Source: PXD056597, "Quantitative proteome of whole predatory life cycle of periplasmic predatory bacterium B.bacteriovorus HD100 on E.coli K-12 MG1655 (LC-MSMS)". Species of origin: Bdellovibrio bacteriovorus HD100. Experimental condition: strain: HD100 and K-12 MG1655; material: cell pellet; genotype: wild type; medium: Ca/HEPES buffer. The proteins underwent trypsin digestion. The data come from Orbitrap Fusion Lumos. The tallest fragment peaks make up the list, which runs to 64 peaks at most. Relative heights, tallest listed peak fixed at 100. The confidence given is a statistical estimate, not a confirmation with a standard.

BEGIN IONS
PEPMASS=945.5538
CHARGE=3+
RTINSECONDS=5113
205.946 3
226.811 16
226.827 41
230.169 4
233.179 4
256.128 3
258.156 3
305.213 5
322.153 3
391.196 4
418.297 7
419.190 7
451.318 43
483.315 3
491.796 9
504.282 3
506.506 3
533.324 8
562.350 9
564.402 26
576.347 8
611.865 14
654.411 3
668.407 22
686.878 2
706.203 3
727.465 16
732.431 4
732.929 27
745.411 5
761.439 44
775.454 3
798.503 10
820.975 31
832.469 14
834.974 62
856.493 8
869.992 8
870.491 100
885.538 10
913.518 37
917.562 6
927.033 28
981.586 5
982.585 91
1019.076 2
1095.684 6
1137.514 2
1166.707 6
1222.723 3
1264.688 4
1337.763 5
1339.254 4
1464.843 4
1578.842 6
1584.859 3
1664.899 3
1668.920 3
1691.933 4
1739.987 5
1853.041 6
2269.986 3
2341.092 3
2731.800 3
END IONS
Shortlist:
* [TMTpro]-LDK[TMTpro]GEALEGFAIPSAYIK[TMTpro] (prob. 99%)
Elemental formula: C113[13C]21H215N23[15N]6O36 | Mass error: -0.5 ppm | Protein's organism: Bdellovibrio bacteriovorus
Peak identities: 451.318 y1, 564.402 y2, 727.465 y3, 798.503 y4, 885.538 y5, 982.585 y6, 491.796 y6++, 1166.707 y8, 418.297 b1, 533.324 b2, 483.315 b3++, 576.347 b5++, 1222.723 b6, 611.865 b6++, 668.407 b7++, 1464.843 b8, 732.929 b8++, 761.439 b9++, 834.974 b10++, 1739.987 b11, 870.491 b11++, 927.033 b12++, 1019.076 b14++, 256.128 internal PSA, 419.190 internal PSAY, 305.213 cleaved tag